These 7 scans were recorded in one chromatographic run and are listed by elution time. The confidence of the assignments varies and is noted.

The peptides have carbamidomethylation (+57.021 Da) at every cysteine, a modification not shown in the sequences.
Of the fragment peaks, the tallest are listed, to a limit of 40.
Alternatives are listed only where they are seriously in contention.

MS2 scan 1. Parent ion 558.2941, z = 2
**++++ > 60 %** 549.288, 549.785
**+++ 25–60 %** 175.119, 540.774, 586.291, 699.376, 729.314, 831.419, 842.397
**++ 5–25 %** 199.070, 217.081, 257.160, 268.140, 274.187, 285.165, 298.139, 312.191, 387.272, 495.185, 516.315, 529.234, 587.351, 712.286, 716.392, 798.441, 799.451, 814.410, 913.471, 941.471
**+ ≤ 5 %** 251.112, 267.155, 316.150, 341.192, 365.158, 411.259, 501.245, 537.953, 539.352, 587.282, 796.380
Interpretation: QRDEAEIVR 0.99
Cleavages seen: 7 of 8
Order taken from the database: Q1-R2
Explained peaks:
  175.119 y1
  274.187 y2
  387.272 y3
  516.315 y4
  587.351 y5
  716.392 y6
  831.419 y7
  285.165 b2
  529.234 b4
  729.314 b6
  365.158 b6++
  842.397 b7
  941.471 b8
  257.160 y2-NH3
  699.376 y6-NH3
  267.155 b2-H2O
  268.140 b2-NH3
  712.286 b6-NH3
  501.245 a4
  913.471 a8
  549.288 precursor-H2O++
  549.785 precursor-NH3++
Probably mixed in: ESVVISGTHGK [z=2] - b2 217.081, b3 316.150, y3 341.192, y6 586.291, y8 798.441

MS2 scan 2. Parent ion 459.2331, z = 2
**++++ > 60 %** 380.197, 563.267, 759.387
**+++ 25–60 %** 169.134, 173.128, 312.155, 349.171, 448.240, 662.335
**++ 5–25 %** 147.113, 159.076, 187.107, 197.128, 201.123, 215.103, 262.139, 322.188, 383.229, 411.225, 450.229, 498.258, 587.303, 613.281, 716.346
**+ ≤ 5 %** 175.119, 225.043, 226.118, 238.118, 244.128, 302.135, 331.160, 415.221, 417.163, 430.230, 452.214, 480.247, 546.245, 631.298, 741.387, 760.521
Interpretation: GTPVDVSDK 0.99
Cleavages seen: 7 of 8
Order taken from the database: G1-T2
Explained peaks:
  147.113 y1
  262.139 y2
  349.171 y3
  448.240 y4
  563.267 y5
  662.335 y6
  759.387 y7
  380.197 y7++
  159.076 b2
  244.128 y2-H2O
  331.160 y3-H2O
  430.230 y4-H2O
  546.245 y5-NH3
  238.118 b3-H2O
  452.214 b5-H2O
  450.229 precursor-H2O++
  169.134 PV-CO internal
  187.107 VS internal
  197.128 PV internal
  215.103 VD internal
  302.135 DVS internal
  312.155 PVD internal
  411.225 PVDV internal
  417.163 DVSD internal
  498.258 PVDVS internal
  613.281 PVDVSD internal

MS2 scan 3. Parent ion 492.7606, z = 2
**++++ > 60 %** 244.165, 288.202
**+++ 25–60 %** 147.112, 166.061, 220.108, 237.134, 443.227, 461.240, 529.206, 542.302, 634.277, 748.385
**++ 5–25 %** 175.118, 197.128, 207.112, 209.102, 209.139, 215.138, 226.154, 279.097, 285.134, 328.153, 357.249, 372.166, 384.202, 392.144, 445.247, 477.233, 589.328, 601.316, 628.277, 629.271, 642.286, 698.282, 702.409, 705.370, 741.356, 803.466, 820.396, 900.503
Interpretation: VHFEDIPK 0.99
Cleavages seen: 6 of 7
Order taken from the database: E4-D5
Explained peaks:
  147.112 y1
  244.165 y2
  357.249 y3
  601.316 y5
  748.385 y6
  443.227 y7++
  237.134 b2
  384.202 b3
  628.277 b5
  741.356 b6
  226.154 y2-H2O
  820.396 b7-H2O
  209.139 a2
  392.144 FED internal
  529.206 HFED internal

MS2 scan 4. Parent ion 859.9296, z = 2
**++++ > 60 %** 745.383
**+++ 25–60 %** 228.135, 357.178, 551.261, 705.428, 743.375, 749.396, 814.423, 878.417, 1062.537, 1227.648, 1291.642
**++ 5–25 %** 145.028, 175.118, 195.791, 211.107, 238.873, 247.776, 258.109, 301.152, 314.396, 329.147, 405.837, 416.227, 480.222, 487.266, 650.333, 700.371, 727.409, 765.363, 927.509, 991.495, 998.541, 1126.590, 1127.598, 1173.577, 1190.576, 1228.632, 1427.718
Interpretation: VQEATQAINNVAGTM[+15.9949]R 0.99
Cleavages seen: 10 of 15
Order taken from the database: V1-Q2, T5-Q6, G13-M15
Explained peaks:
  175.118 y1
  480.222 y4
  551.261 y5
  650.333 y6
  878.417 y8
  991.495 y9
  1062.537 y10
  1291.642 y12
  228.135 b2
  357.178 b3
  416.227 y4-CH4SO
  487.266 y5-CH4SO
  700.371 y7-CH4SO
  814.423 y8-CH4SO
  998.541 y10-CH4SO
  1126.590 y11-CH4SO
  1173.577 y11-NH3
  1227.648 y12-CH4SO
  1427.718 y14-CH4SO
  211.107 b2-NH3
  301.152 ATQ internal
  329.147 QEA internal
  1127.598 y11-CH4SO M+1

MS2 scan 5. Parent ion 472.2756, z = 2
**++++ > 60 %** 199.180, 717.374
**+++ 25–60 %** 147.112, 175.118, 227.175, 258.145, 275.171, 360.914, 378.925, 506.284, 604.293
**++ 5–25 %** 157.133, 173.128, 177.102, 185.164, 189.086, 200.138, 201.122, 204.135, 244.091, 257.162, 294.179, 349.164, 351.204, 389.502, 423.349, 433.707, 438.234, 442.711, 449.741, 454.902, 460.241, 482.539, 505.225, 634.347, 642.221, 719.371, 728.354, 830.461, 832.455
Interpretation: ILIVDDQK 0.99
Cleavages seen: 6 of 7
Order taken from the database: none
Explained peaks:
  147.112 y1
  275.171 y2
  505.225 y4
  604.293 y5
  717.374 y6
  830.461 y7
  227.175 b2
  257.162 y2-H2O
  258.145 y2-NH3
  199.180 a2
  244.091 DQ internal

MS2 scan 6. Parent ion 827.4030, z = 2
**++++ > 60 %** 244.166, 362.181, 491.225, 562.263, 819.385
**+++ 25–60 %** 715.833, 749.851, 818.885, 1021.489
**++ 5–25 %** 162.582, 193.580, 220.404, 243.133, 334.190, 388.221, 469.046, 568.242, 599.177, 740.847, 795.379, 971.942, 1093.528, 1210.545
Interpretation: [-17.0265]-QIHEAAGESFNVGSPK 0.90
Cleavages seen: 6 of 15
Order taken from the database: Q1-H3, G7-V12, G13-S14, P15-K16
Explained peaks:
  244.166 y2
  388.221 y4
  1021.489 y10
  362.181 b3
  491.225 b4
  562.263 b5
  334.190 a3
  818.885 precursor-NH3++

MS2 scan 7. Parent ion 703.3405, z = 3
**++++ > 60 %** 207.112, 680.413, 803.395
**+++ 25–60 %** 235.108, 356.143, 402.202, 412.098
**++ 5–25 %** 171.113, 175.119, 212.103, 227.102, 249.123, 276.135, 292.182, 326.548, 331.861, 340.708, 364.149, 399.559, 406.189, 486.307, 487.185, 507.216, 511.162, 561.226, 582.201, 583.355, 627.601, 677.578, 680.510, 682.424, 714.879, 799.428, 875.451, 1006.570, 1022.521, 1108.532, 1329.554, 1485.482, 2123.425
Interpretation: SFEFFQTLSFAPEEMLGK 0.60
Explained peaks:
  803.395 y7
  402.202 y7++
  1108.532 y10
  235.108 b2
  364.149 b3
  207.112 a2
  356.143 PEE internal
  487.185 PEEM internal

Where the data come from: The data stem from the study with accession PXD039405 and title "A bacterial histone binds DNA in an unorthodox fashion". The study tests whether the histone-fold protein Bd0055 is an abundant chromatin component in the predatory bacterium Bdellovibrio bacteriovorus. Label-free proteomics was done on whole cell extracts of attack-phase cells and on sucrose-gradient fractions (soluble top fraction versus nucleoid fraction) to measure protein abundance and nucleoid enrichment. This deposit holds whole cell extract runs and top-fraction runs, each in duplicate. Sample conditions: organism: Bdellovibrio bacteriovorus; material: cells; extract: whole cell extract; method: Q Exactive, HCD, 120 min gradient. The digesting enzyme was trypsin. Peptides were fragmented with HCD.